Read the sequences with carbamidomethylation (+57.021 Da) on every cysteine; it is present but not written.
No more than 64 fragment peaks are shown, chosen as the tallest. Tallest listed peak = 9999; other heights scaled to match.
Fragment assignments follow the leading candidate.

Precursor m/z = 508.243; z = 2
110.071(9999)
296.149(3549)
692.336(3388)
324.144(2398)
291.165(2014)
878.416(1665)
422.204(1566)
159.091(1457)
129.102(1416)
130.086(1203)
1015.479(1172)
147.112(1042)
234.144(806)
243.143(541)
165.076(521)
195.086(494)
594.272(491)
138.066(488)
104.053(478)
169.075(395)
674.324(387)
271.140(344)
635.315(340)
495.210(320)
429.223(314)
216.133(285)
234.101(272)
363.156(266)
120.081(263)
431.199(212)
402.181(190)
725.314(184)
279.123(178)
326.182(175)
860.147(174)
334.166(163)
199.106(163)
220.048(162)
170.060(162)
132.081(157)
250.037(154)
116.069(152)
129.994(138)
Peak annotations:
147.112 y1+ +K
422.204 y4+ +M(ox)GA
635.315 y7+ +GGV
692.336 y8+ +G
878.416 y9+ +W
324.144 b2+ +HW
495.210 b5+ +GGG
594.272 b6+ +V
129.102 y1-H2O+
130.086 y1-NH3+
431.199 y9-NH3++
363.156 b3-H2O+
296.149 a2+
1015.479 p+
271.140 int. GGGV
104.053 imm M
110.071 imm H
159.091 imm W
Candidates, best first:
- HWGGGVM(ox)GAK (confidence 0.99)
Chemical formula: C44H66N14O12S | Share of listed intensity explained: 78% | Backbone bonds with an ion: 6 of 9 | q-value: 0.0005

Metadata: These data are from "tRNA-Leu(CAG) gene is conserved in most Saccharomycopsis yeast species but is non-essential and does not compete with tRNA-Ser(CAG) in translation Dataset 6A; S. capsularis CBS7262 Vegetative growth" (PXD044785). In terms of species, the sample is from Saccharomycopsis capsularis. Conditions of this sample: strain: CBS7262; material: cells; time: vegetative growth, 3 days; medium: YPD agar. The protease used was trypsin. Recorded on Q Exactive. Peaks come from MaxQuant's processed lists, in which most multiply charged fragments are given as 1+.